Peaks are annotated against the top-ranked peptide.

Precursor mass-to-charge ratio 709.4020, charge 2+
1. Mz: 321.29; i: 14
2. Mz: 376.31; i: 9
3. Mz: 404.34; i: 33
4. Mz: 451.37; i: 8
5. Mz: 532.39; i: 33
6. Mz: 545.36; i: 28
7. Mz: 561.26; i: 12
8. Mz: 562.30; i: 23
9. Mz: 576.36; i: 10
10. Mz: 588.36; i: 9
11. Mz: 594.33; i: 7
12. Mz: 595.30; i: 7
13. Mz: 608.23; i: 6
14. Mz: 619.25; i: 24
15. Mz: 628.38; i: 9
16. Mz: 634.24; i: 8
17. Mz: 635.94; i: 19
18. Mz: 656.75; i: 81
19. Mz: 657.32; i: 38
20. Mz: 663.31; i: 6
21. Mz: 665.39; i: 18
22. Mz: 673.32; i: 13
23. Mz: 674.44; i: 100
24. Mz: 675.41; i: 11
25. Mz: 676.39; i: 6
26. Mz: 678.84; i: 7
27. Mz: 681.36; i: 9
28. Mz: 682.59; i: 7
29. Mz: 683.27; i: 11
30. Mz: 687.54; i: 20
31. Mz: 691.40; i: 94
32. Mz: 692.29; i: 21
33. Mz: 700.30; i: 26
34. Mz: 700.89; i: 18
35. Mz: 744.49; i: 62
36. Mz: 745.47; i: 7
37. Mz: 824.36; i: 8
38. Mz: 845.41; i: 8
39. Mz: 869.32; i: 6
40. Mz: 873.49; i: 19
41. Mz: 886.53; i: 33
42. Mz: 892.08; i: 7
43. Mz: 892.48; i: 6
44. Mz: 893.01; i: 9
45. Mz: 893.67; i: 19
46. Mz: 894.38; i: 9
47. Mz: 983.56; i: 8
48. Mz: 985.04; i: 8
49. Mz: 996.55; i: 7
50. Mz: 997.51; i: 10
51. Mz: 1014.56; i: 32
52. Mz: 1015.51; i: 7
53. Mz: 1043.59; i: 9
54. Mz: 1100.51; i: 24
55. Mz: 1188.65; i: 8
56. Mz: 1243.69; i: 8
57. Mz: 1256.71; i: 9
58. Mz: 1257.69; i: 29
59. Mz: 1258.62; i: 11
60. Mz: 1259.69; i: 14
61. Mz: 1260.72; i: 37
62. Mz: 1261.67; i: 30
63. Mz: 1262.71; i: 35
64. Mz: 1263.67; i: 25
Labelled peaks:
* 545.36 = y5
* 674.44 = y6 +E
* 886.53 = y8 +PD
* 1014.56 = y9 +Q
* 404.34 = b1 +(tmtpro)-V
* 532.39 = b2 +Q
* 744.49 = b4 +PD
* 873.49 = b5 +E
* 1043.59 = b7 +GI
* 1243.69 = b9 +TV
* 996.55 = y9-H2O
* 997.51 = y9-NH3
* 376.31 = a1
* 700.30 = parent-H2O^2
* 675.41 = y6 13C
* 745.47 = b4 13C
* 1015.51 = y9 13C
Top hit: (tmtpro)-VQPDEGITVR 99%
PTMs: a TMTpro tag on the N-terminus
Theoretical neutral mass: 1416.7897 Da
Precursor mass error: -0.2 ppm
Explained intensity: 35%
Cleavages seen: 6 of 9
Protein: Glucose-6-phosphate 1-dehydrogenase (zwf, A0A291Q587)
Residues: 359-368
Organism: Streptomyces formicae
Precursor neutral mass: 1416.789 Da

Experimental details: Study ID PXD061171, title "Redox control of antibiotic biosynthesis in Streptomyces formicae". The sample was obtained from Streptomyces formicae. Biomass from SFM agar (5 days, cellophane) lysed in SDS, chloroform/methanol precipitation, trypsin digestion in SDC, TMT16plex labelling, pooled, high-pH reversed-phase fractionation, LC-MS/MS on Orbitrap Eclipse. Proteolysis: trypsin. Mass spectrometer Orbitrap Eclipse, fragmentation CID. Fragment tolerance: 0.5 m/z.